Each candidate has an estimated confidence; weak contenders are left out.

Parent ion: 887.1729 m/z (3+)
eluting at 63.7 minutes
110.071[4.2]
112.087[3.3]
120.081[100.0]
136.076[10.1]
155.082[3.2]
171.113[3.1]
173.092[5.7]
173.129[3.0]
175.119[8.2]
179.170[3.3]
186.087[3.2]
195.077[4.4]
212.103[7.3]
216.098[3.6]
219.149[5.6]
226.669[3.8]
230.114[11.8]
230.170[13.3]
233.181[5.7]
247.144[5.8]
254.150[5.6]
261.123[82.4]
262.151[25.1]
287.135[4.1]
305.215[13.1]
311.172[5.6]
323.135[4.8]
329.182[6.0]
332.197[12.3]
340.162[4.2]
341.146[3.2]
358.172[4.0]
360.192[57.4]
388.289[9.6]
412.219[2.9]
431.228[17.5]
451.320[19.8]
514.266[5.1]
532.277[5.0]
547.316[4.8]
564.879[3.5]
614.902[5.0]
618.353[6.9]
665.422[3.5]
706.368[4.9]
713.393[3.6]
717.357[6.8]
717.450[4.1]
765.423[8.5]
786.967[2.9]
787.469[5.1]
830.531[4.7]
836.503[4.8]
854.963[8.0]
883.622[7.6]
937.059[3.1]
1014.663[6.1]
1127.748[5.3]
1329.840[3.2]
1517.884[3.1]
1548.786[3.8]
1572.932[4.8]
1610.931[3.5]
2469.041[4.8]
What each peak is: 120.081 = Imm-F; 155.082 = internal-AT-H2O; 171.113 = internal-VA; 173.092 = internal-AT; 186.087 = internal-QG; 212.103 = internal-TQ-H2O; 219.149 = internal-FV-CO; 230.114 = internal-TQ; 247.144 = internal-FV; 261.123 = b2; 287.135 = internal-TQG; 305.215 = cleaved tag; 329.182 = internal-GATV; 332.197 = a3; 358.172 = internal-ATQG; 360.192 = b3; 431.228 = b4; 451.320 = y1; 514.266 = b5-H2O; 532.277 = b5; 614.902 = y5^2; 665.422 = y6^2; 717.357 = b7; 786.967 = y8^2; 787.469 = y8^2 isotope; 836.503 = y9^2; 883.622 = y2; 1014.663 = y3; 1127.748 = y4; 1329.840 = y6; 1572.932 = y8
Proposed sequence: [+42.0106]-AFVATQGATVVDQTTLMK[+304.2071]K[+304.2071]
How sure: 99%
PTMs: acetylation on the N-terminus, a TMTpro tag on K18 and a TMTpro tag on K19
Cleavages seen: 13 of 18
Neutral mass: 2658.497 Da

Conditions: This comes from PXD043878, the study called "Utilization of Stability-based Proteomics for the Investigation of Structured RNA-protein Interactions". Sample from Homo sapiens. The sample: strain: LNCaP; material: nuclear lysate. Peptides were generated by digestion with trypsin. Instrument and fragmentation method: Orbitrap Exploris 480, HCD.